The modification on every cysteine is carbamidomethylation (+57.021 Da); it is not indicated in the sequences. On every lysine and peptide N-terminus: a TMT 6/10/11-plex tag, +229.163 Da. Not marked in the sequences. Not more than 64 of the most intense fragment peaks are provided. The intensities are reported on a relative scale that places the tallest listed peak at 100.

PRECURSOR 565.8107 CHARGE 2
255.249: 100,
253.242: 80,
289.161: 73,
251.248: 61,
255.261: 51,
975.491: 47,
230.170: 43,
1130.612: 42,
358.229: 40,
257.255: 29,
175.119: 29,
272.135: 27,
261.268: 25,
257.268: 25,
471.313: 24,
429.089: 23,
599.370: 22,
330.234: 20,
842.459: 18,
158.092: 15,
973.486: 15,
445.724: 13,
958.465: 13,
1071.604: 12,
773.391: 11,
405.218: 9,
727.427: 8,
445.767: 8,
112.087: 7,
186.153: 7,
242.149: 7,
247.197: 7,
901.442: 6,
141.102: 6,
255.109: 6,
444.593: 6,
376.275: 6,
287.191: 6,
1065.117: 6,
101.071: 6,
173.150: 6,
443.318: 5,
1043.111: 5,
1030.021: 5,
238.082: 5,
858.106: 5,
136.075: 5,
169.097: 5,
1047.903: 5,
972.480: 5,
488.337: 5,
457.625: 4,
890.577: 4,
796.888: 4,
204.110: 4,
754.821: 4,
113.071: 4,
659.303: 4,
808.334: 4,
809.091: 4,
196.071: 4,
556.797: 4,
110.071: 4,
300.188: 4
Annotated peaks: 175.119 y1 | 289.161 y2 | 773.391 y6 | 358.229 b1 | 471.313 b2 | 599.370 b3 | 727.427 b4 | 842.459 b5 | 158.092 y1-NH3 | 272.135 y2-NH3 | 330.234 a1 | 443.318 a2 | 1130.612 p | 101.071 immonium Q | 112.087 immonium R-NH3 | 230.170 cleaved tag
Peptide: QLQQDNR
Confidence: confident
PTMs: only the fixed ones
Elemental formula: C43[13C]4H80N15[15N]O16
Theoretical neutral mass: 1129.6043 Da
Mass error: +2.3 ppm

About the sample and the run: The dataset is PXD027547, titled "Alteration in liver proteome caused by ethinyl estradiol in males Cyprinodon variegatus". The sample was sourced from Cyprinodon variegatus. Sample details: run type: fraction series; material: liver; sex: male; TMT mix: 5 ethinyl estradiol 100 ng/L pools and 5 solvent control (DMSO) pools; time: 7 days exposure. Digestion of the proteins employed trypsin. Instrument: LTQ Orbitrap Elite.